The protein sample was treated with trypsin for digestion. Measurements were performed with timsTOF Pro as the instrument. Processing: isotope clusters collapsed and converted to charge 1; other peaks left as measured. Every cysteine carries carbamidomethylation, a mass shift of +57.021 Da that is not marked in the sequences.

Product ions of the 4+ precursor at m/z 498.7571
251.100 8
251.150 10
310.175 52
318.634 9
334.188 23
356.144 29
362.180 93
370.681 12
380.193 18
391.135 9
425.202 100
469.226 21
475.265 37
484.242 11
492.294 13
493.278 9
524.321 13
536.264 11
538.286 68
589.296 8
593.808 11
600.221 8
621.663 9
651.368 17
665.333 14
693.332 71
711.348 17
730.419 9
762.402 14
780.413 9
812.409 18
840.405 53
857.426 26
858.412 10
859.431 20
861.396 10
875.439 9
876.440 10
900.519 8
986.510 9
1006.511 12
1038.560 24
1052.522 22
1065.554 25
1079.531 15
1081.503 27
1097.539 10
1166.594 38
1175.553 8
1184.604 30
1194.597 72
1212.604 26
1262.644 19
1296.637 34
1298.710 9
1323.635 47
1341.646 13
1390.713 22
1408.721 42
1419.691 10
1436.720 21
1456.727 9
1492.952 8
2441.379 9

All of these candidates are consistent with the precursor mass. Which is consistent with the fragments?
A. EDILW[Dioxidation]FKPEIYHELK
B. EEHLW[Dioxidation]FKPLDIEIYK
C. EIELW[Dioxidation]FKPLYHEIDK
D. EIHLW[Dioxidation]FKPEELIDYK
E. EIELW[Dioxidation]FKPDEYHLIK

EIHLW[Dioxidation]FKPEELIDYK, labeled D. Matched b and y ions per candidate: 1 for A, 4 for B, 3 for C, 15 for D and 3 for E.

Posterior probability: 90%
Peak assignments: 251.150 is internal IH, 310.175 is y2, 356.144 is internal PEE, 362.180 is b3-H2O, 380.193 is b3, 425.202 is y3, 469.226 is internal PEEL, 475.265 is b4-H2O, 484.242 is internal KPEE, 493.278 is b4, 538.286 is y4, 621.663 is y14 3+, 651.368 is y5, 693.332 is b5-H2O, 711.348 is b5, 762.402 is y6-H2O, 780.413 is y6, 840.405 is b6-H2O, 858.412 is b6, 875.439 is y13 2+, 986.510 is b7, 1006.511 is y8, 1065.554 is b8-H2O, 1184.604 is a9, 1194.597 is b9-H2O, 1212.604 is b9, 1323.635 is b10-H2O, 1341.646 is b10, 1436.720 is b11-H2O